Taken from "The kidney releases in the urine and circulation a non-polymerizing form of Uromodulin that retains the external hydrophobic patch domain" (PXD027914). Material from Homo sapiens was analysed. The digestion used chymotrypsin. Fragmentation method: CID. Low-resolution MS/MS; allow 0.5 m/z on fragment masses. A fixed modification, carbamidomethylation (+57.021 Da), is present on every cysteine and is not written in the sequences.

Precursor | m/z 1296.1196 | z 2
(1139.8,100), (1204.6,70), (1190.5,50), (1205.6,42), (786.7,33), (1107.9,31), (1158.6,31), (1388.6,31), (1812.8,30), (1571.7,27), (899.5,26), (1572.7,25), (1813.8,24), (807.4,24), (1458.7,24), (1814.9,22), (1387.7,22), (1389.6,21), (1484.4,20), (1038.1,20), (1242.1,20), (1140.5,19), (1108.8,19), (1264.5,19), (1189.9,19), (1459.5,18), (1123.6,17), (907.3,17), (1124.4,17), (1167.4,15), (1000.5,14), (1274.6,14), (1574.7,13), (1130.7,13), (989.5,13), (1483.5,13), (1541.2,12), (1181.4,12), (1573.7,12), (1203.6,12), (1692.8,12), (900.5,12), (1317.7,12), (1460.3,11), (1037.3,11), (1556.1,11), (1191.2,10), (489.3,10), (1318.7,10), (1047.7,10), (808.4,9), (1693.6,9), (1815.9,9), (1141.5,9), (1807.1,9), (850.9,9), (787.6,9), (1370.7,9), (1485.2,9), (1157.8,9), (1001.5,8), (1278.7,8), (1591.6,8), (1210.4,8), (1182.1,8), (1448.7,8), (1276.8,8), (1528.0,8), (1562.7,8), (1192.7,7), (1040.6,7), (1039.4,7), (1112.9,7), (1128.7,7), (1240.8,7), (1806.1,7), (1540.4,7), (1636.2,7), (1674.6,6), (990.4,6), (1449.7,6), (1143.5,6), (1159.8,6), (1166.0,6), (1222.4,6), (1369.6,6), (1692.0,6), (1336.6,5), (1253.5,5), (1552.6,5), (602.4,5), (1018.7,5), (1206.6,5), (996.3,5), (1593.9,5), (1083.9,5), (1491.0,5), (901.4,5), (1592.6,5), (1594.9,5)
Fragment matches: y4 = 489.3, y5 = 602.4, y8 = 899.5, y8 iso1 = 900.5, y9 = 1000.5, y19²⁺ = 1047.7, y21²⁺ = 1139.8, b11 = 1143.5, y22²⁺ = 1190.5, y11 = 1204.6, y11 iso1 = 1205.6, b12 = 1274.6, y12 = 1317.7, y12 iso1 = 1318.7, b13-H2O = 1369.6, b13-NH3 = 1370.7, b13 = 1387.7, y13 = 1448.7, y13 iso1 = 1449.7, y14 = 1562.7, b15-NH3 = 1574.7, b15 = 1591.6, b15 iso1 = 1592.6, b16-H2O = 1674.6, b16 = 1692.8
Sequences that fit: {"IVTPSGCGEQNMIGM[Oxidation]TPTVIAVHY": "99%"}
PTMs: oxidation on M15 | Elemental formula: C111H179N29O36S3 | Theoretical neutral mass: 2590.2230 Da | Error: +0.6 ppm | Intensity explained: 34% | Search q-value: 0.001 | Protein match: Complement C3 (C3, P01024) | Species: Homo sapiens | Neutral mass: 2590.225 Da